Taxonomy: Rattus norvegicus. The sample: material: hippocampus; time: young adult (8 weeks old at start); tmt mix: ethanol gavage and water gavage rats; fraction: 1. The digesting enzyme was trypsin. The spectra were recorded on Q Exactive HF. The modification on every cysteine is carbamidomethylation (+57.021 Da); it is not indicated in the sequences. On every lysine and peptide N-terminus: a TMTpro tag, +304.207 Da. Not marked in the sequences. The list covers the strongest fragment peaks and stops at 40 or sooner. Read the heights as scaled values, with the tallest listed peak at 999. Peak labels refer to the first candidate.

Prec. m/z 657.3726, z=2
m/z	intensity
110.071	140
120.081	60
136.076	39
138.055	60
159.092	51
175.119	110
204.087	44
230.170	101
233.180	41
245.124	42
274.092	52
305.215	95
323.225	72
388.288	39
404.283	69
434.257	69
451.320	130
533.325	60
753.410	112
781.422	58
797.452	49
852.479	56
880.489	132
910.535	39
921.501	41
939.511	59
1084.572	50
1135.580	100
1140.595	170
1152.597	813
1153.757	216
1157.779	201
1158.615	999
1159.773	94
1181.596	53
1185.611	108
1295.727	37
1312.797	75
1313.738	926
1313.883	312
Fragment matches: 175.12 y1 | 781.42 y7 | 880.49 y8 | 434.26 b1 | 533.33 b2 | 753.41 b4 | 852.48 b5 | 939.51 b6 | 245.12 y2-17 | 921.50 b6-18 | 1313.74 parent | 136.08 imm Y | 305.22 cleaved tag
Match: EVYGVSLSR
Chance of being right: 0.90
Molecular formula: C52[13C]7H97N13[15N]2O18
Calculated mass: 1312.7312 Da
Matched intensity: 30%
Bonds covered: 6 of 8
Protein match: FIG4 phosphoinositide 5-phosphatase (Fig4, A6KTC8)
Measured neutral mass: 1312.731 Da